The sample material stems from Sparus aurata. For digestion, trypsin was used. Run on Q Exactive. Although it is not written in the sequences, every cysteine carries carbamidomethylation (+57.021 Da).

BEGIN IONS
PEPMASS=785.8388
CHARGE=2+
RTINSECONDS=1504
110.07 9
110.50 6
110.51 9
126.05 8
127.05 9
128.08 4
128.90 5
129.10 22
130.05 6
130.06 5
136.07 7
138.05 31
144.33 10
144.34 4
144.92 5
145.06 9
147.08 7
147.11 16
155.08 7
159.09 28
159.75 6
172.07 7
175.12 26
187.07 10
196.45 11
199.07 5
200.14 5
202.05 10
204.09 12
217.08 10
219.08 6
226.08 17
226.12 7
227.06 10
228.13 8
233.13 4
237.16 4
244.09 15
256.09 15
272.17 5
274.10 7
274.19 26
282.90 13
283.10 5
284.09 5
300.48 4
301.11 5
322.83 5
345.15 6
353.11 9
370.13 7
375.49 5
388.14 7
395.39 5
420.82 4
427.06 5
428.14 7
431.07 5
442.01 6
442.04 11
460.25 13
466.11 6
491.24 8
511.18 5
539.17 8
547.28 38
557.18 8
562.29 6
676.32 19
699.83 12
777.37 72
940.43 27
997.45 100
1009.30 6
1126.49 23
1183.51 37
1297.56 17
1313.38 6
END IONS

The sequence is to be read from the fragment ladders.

With m/z 785.8388 and charge 2+, the precursor has a neutral mass of 1569.663 Da.

From the C-terminus, the y series, with water plus one proton (19.018) as its origin:
y1 175.12: +156.10 = R
y2 274.19: +99.07 = V
y(n) 460.25: +186.06 = perhaps W, or A + D, or E + G (order unknown)
y(n) 547.28: +87.03 = S
y(n) 676.32: +129.04 = E
y(n) 777.37: +101.05 = T
y(n) 940.43: +163.06 = Y
y(n) 997.45: +57.02 = G
y(n) 1126.49: +129.04 = E
y(n) 1183.51: +57.02 = G
y(n) 1297.56: +114.05 = N
Beyond the last y ion, up to the whole peptide (MH+): 273.11 = perhaps C(+57.02) + L/I, or S + W (order unknown)

The b-ion series, read from the N-terminus, with a start of 1.007 (one proton):
b2 145.06: +144.05 = perhaps G + S (order unknown)
b3 274.10: +129.04 = E
b4 388.14: +114.04 = N

Putting the steps together: <gap 144.05>ENGEGYTES<gap 186.06>VR. This is not a full sequence.

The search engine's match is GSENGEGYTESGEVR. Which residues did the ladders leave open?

Gap 144.05 -> GS (144.053)
Gap 186.06 -> GE (186.064)
The peptide's calculated mass is 1569.654 Da.

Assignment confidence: 90%
Peak labels:
y(9) 997.45
y(7) 777.37
y(5) 547.28
y(11) 1183.51
y(8) 940.43
y(1) 175.12
y(2) 274.19
y(10) 1126.49
y(6) 676.32
internal EN-H2O 226.08
y(12) 1297.56
internal EN 244.09
b(3)-H2O 256.09
y(4) 460.25
internal SE 217.08
internal GE 187.07
b(2)-H2O 127.05
b(2) 145.06
b(6)-NH3 557.18
internal NG 172.07
b(4) 388.14
b(5)-NH3 428.14
imm(Y) 136.07
b(3) 274.10
b(4)-H2O 370.13
internal SE-H2O 199.07
internal ENG 301.11
internal ENG-H2O 283.10